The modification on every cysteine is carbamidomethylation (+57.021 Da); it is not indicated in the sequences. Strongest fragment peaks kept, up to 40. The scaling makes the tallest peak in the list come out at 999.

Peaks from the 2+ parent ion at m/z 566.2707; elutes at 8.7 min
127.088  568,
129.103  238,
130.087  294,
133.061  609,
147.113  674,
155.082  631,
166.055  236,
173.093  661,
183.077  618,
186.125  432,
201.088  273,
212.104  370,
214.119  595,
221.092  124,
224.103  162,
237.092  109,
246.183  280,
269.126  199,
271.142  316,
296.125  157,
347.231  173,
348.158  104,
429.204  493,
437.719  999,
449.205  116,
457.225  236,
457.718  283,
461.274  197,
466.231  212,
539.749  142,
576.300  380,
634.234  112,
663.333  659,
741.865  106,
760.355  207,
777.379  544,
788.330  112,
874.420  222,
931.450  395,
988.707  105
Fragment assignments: y1 +K = 147.113, y2 +V = 246.183, y3 +T = 347.231, y4 +N = 461.274, y5 +D = 576.300, y6 +S = 663.333, y7 +N = 777.379, y8 +P = 874.420, y8++ = 437.719, y9 +G = 931.450, y9++ = 466.231, b2 +EA = 201.088, y1-H2O = 129.103, y1-NH3 = 130.087, y7-NH3 = 760.355, y8-NH3++ = 429.204, y9-H2O++ = 457.225, y9-NH3++ = 457.718, b2-H2O = 183.077, a2 = 173.093, internal GP-CO = 127.088, internal GP = 155.082, internal PN = 212.104, internal GPN = 269.126
Assignment: EAGPNSDNTVK
P(correct): 99%
Mods: none
Calculated mass: 1130.5204 Da
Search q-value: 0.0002
Precursor neutral mass: 1130.527 Da
Order not fixed by the main ion series: E1-A2

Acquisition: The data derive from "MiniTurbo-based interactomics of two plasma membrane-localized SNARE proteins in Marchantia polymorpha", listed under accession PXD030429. Biological source: Marchantia polymorpha. Streptavidin or Myc-Trap pulldown, on-bead trypsin digestion, stage-tip desalting; nanoLC C18 (EASY-nLC) coupled to Q Exactive (Plus), DDA Top10/Top15 HCD. Protein digestion was performed with trypsin. The spectra come from Q Exactive, and fragmentation was by HCD.